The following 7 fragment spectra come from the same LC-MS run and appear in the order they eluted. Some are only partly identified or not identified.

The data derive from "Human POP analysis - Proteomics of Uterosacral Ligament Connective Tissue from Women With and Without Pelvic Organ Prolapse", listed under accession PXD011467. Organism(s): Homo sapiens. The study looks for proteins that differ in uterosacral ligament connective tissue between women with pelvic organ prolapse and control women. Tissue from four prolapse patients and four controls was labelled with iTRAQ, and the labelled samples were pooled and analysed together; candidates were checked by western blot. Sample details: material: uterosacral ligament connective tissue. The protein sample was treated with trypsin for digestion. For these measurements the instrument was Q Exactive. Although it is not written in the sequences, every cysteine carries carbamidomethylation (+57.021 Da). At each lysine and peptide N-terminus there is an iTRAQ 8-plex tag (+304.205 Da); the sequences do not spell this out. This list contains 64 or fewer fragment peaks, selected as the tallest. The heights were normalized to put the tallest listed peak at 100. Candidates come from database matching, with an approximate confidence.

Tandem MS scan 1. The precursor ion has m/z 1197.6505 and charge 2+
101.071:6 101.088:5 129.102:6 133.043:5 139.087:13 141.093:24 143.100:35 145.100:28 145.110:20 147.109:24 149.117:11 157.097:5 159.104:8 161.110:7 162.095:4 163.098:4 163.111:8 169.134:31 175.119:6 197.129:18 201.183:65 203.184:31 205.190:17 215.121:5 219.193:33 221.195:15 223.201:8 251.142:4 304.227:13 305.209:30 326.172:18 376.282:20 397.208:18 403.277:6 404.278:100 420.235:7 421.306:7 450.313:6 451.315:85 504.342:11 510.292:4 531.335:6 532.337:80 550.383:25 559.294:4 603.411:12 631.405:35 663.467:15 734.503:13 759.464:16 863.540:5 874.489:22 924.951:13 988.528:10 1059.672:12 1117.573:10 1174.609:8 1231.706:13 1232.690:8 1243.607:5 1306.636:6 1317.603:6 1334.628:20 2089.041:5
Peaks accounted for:
- y1, 451.315
- y2, 550.383
- y3, 663.467
- y4, 734.503
- y5, 863.540
- y7, 1059.672
- b1, 404.278
- b2, 532.337
- b3, 631.405
- b4, 759.464
- b5, 874.489
- b6, 988.528
- b7, 1117.573
- b9, 1334.628
- b9-NH3, 1317.603
- a1, 376.282
- a2, 504.342
- a3, 603.411
- a9, 1306.636
- int. PV-CO, 169.134
- int. PV, 197.129
- int. PVE, 326.172
- int. PVEA, 397.208
- int. PVEAL, 510.292
- immonium Q, 101.071
- immonium C(cam), 133.043
- cleaved tag, 305.209
Best hit: VQVQDNEGCPVEALVK at M+1
Estimated probability: 99%
Chemical formula: C89[13C]14H173N27[15N]2O33S; Intensity explained: 57%; Species: Homo sapiens

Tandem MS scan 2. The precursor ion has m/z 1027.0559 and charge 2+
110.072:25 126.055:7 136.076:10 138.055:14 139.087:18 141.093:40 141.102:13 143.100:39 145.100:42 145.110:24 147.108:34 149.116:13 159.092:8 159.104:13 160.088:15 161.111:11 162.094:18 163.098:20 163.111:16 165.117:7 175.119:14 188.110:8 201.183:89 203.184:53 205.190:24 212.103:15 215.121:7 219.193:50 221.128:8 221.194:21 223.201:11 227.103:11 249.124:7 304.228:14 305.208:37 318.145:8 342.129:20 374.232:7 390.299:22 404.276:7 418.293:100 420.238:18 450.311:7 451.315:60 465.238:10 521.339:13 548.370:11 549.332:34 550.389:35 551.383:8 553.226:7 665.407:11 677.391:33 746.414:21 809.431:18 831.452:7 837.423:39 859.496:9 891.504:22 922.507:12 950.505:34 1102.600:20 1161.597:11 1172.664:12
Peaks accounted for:
- y1, 451.315
- y2, 550.389
- y3, 665.407
- y5, 891.504
- y7, 1102.600
- b1, 418.293
- b2, 549.332
- b3, 677.391
- b4, 837.423
- b5, 950.505
- b7, 1161.597
- a1, 390.299
- a2, 521.339
- a4, 809.431
- a5, 922.507
- int. PED, 342.129
- int. PNPED, 553.226
- cleaved tag, 305.208
Best hit: LMQCLPNPEDVK at M+1
Estimated probability: 99%
Chemical formula: C75[13C]14H150N22[15N]2O26S2; Intensity explained: 39%; Species: Homo sapiens

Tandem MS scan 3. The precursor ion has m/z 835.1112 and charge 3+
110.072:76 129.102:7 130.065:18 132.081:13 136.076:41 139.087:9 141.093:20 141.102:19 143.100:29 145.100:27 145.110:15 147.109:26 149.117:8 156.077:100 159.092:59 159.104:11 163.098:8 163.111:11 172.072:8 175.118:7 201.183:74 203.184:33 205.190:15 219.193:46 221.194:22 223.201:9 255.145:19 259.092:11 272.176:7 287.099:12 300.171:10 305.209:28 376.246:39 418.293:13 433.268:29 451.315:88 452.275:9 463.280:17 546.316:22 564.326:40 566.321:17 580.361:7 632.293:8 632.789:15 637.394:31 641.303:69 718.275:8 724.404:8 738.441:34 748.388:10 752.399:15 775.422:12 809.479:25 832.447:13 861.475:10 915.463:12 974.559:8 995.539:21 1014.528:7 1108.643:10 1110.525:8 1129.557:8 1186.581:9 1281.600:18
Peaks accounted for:
- y1, 451.315
- y2, 637.394
- y3, 738.441
- y4, 809.479
- y6, 1108.643
- b1, 376.246
- b2, 463.280
- b3, 564.326
- b5, 775.422
- b6, 832.447
- b8, 1110.525
- b10, 1281.600
- b3-H2O, 546.316
- int. DNG, 287.099
- immonium Y, 136.076
- immonium W, 159.092
- cleaved tag, 305.209
Best hit: ASTPNGYDNGIIWATWK at M+1
Estimated probability: 99%
Chemical formula: C101[13C]14H172N28[15N]2O32; Intensity explained: 35%; Species: Homo sapiens

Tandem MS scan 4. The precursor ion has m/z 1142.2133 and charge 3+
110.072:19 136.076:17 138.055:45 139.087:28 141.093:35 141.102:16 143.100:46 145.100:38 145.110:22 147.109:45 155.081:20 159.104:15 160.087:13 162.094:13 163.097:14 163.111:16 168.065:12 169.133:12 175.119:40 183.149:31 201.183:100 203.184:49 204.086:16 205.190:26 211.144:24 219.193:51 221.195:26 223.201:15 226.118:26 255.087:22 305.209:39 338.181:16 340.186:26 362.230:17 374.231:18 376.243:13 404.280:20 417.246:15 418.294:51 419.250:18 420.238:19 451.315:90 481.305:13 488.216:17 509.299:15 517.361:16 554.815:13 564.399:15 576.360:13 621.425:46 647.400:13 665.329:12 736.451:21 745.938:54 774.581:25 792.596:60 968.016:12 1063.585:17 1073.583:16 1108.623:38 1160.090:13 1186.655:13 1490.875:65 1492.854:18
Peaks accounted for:
- y1, 451.315
- y2, 564.399
- y3, 621.425
- y4, 736.451
- y8, 1108.623
- y8^2, 554.815
- b1, 420.238
- b3, 665.329
- cleaved tag, 305.209
Best hit: N[+0.9840]MNCIEM[+15.9949]GGNPLENSGFEPGAFDGLK at M+1
Estimated probability: 30%
Alternative assignments: NMNCIEM[+15.9949]GGNPLENSGFEPGAFDGLK at M+2 (confidence 25%); NM[+15.9949]NCIEMGGNPLENSGFEPGAFDGLK at M+2 (confidence 15%); NMN[+0.9840]CIEM[+15.9949]GGNPLENSGFEPGAFDGLK at M+1 (confidence 10%)

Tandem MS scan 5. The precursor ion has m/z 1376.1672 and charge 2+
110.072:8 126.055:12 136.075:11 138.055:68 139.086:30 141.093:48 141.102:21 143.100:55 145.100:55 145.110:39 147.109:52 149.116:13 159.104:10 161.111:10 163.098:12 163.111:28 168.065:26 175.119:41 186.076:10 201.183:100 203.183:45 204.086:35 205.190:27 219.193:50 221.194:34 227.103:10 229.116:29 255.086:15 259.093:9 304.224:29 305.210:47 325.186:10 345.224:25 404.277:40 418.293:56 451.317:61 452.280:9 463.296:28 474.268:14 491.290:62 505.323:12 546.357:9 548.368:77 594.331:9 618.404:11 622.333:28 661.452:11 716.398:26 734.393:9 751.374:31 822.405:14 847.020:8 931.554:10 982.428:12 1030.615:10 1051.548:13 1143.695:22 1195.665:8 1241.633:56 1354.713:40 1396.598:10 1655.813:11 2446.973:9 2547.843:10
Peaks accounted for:
- y1, 175.119
- y3, 345.224
- y4, 474.268
- y6, 716.398
- y11, 1241.633
- y12, 1354.713
- y15, 1655.813
- b1, 491.290
- b2, 622.333
- b3, 751.374
- b4, 822.405
- b5, 982.428
- b9, 1396.598
- a1, 463.296
- a2, 594.331
- cleaved tag, 305.210
Best hit: WMEACLGEDLPPTTELEEGLR at M+1
Estimated probability: 99%
Chemical formula: C112[13C]7H188N29[15N]O40S2; Intensity explained: 26%; Species: Homo sapiens

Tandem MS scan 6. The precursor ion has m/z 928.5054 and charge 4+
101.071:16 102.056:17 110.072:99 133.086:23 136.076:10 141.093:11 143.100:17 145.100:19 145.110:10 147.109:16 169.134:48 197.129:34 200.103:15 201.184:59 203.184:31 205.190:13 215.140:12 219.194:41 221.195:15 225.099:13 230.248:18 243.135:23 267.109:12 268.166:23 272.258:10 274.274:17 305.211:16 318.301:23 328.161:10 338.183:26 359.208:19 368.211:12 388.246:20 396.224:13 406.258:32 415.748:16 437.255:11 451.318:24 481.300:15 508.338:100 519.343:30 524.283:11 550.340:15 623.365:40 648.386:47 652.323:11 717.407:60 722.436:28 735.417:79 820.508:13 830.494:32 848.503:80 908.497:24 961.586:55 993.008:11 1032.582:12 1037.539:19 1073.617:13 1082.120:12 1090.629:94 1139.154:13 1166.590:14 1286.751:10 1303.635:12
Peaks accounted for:
- y1, 451.318
- y2, 508.338
- y3, 623.365
- y4, 722.436
- y6, 908.497
- y7, 1037.539
- y8, 1166.590
- y9, 1303.635
- y9^2, 652.323
- b1, 406.258
- b2, 519.343
- b3, 648.386
- b4, 735.417
- b5, 848.503
- b6, 961.586
- b7, 1090.629
- b9, 1286.751
- b16^2, 1032.582
- b17^2, 1082.120
- b4-H2O, 717.407
- b5-H2O, 830.494
- a5, 820.508
- int. PV-CO, 169.134
- int. PV, 197.129
- int. AQ, 200.103
- int. IE-CO, 215.140
- int. SH, 225.099
- int. IE, 243.135
- int. HE, 267.109
- int. PVA, 268.166
- int. AQQ, 328.161
- int. ISH, 338.183
- int. PVAQ, 396.224
- int. PVAQQ, 524.283
- immonium Q, 101.071
- immonium E, 102.056
- immonium H, 110.072
- cleaved tag, 305.211
Best hit: TIESILEPVAQQISHLVIMHEEGEVDGK at M+1
Estimated probability: 99%
Chemical formula: C149[13C]14H269N41[15N]2O52S; Intensity explained: 72%; Species: Homo sapiens

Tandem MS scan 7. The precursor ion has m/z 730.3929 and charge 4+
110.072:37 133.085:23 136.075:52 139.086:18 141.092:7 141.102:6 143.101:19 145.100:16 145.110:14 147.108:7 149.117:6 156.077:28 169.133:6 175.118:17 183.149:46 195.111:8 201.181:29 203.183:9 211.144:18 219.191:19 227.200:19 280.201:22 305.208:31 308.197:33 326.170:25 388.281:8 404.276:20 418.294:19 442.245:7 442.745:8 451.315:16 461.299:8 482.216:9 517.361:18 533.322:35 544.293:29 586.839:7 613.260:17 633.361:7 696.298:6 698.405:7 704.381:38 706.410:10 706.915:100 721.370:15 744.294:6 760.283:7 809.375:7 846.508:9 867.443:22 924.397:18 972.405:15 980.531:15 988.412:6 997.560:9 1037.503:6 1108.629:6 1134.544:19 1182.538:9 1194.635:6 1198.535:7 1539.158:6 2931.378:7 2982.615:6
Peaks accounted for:
- y1, 175.118
- y3, 482.216
- y4, 613.260
- y5, 744.294
- y7, 972.405
- y9, 1198.535
- b1, 418.294
- b2, 533.322
- b4, 704.381
- b5, 867.443
- b6, 980.531
- b7^2, 706.915
- b7-NH3^2, 698.405
- int. PPI, 308.197
- immonium Y, 136.075
- cleaved tag, 305.208
Best hit: LDGNYLKPPIP[+15.9949]LDLMMCFR at M+1
Estimated probability: 35%
Alternative assignments: LDGNYLKP[+15.9949]PIPLDLMMCFR at M+1 (confidence 30%); LDGNYLKPP[+15.9949]IPLDLMMCFR at M+1 (confidence 30%); LDGNYLKPPIPLDLM[+15.9949]MCFR at M+1 (confidence 5%)
Localization is not certain.
Species: Homo sapiens